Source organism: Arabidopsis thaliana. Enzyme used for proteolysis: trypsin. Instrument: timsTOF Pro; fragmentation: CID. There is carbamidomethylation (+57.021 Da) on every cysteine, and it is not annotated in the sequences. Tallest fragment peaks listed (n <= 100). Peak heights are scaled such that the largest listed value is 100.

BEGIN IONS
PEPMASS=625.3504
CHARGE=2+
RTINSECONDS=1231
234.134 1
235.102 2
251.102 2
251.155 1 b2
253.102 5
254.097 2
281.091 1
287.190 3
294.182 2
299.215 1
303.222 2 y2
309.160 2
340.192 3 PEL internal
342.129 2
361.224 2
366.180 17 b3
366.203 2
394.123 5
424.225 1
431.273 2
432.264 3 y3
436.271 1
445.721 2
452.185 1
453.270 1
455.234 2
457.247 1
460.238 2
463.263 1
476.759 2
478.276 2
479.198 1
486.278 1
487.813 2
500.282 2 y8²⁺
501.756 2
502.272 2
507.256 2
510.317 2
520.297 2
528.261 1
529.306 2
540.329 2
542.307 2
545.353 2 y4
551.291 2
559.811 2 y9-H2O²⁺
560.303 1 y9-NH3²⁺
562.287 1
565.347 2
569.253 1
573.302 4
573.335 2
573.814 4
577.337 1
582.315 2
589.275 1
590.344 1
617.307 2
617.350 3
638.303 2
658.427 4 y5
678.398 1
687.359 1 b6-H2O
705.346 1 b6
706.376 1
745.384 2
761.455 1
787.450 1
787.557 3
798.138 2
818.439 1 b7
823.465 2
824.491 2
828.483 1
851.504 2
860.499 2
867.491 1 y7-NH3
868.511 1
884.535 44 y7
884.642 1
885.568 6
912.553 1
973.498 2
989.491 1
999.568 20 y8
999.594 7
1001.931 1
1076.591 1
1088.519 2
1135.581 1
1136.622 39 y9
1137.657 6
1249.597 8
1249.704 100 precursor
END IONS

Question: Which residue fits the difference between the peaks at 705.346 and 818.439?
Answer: gap=113.093; residue=leucine or isoleucine (L/I); residue mass=113.084

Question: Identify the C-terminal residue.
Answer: Arginine (R)

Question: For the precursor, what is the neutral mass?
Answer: The calculation (m/z − 1.00728) × 2 returns 1248.686 Da.

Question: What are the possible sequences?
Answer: IHDPELLEKR
Match probability: 99%

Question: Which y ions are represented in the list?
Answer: y2, y3, y4, y5, y7, y8 and y9.

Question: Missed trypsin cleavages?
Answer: The chain stayed uncut after K9, which makes 1.